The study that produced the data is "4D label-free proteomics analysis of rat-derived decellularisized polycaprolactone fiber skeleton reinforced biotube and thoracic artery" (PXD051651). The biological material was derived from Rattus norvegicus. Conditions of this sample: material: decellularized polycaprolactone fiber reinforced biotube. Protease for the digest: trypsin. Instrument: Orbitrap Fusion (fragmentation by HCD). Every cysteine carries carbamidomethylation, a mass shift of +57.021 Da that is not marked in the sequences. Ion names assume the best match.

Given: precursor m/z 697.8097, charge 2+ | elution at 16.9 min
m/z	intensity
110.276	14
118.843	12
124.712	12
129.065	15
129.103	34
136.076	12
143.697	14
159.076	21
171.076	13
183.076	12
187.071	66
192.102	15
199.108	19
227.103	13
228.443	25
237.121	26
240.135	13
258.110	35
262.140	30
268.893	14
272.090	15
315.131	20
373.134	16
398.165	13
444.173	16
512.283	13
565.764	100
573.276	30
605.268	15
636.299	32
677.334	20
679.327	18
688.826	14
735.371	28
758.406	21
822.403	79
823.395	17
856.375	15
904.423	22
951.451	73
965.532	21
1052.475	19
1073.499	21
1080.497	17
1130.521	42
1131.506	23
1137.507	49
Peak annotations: 129.103 is y1-18; 159.076 is a2; 187.071 is b2; 258.110 is b3; 262.140 is y2; 315.131 is b4; 373.134 is N[+0.9840]AGE internal; 444.173 is b5; 636.299 is y5; 735.371 is y6; 758.406 is y7-64; 822.403 is y7; 951.451 is y8; 1080.497 is y9; 1137.507 is y10
Likeliest peptide: AN[+0.9840]AGEESVM[+15.9949]NLDK
Match confidence: almost certain, 98%
Monoisotopic mass: 1393.6031 Da
Intensity explained: 45%
Bond coverage: 8 of 12
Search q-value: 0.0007
Residues the ladder does not order: A1-N2, M9-L11, D12-K13